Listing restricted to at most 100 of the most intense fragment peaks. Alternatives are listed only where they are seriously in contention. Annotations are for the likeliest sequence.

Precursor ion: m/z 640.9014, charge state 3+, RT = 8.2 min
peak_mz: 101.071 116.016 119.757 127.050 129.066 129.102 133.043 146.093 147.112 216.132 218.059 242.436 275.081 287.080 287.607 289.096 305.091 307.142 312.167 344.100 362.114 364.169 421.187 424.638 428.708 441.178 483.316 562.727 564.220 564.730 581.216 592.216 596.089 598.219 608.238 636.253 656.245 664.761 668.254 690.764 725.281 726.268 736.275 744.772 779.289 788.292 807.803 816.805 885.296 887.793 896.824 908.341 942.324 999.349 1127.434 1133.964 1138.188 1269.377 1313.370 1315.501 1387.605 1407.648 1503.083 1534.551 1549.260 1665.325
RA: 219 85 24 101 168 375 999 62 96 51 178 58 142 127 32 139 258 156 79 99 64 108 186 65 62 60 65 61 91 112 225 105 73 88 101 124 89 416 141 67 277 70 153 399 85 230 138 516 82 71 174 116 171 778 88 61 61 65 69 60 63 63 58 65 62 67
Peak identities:
* 133.043 = immonium C(cam)
* 999.349 = y10
* 816.805 = y17(2+)
* 664.761 = y14(2+)
* 744.772 = y15(2+)
* 129.102 = y1-H2O
* 725.281 = y7
* 305.091 = internal C(+57.02)GS
* 788.292 = y16(2+)
* 581.216 = y5
* 101.071 = a2
* 421.187 = y4
* 218.059 = internal C(+57.02)G
* 896.824 = y18(2+)
* 942.324 = y9
* 129.066 = b2
* 307.142 = y2
* 736.275 = y15-NH3(2+)
* 275.081 = internal C(+57.02)GG
* 668.254 = y6
* 289.096 = b3
* 807.803 = y17-H2O(2+)
* 287.080 = internal C(+57.02)GS-H2O
* 636.253 = y13(2+)
* 364.169 = y3
* 147.112 = y1
* 564.220 = y11(2+)
* 656.245 = y14-NH3(2+)
* 598.219 = y18(3+)
* 1127.434 = y11
* 779.289 = y16-H2O(2+)
* 885.296 = y8
* 887.793 = b19(2+)
* 362.114 = internal GSC(+57.02)G
Shortlist:
* GAC(+57.02)GSC(+57.02)GGSKGGC(+57.02)GSC(+57.02)GGC(+57.02)K (99%)
Molecular formula: C67H113N27O29S5; Theoretical neutral mass: 1919.6801 Da; Precursor error: +1.2 ppm; Bond coverage: 17 of 19

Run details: Sample details: run type: standard. Fragmentation = HCD. These are synthetic peptides, not a digest.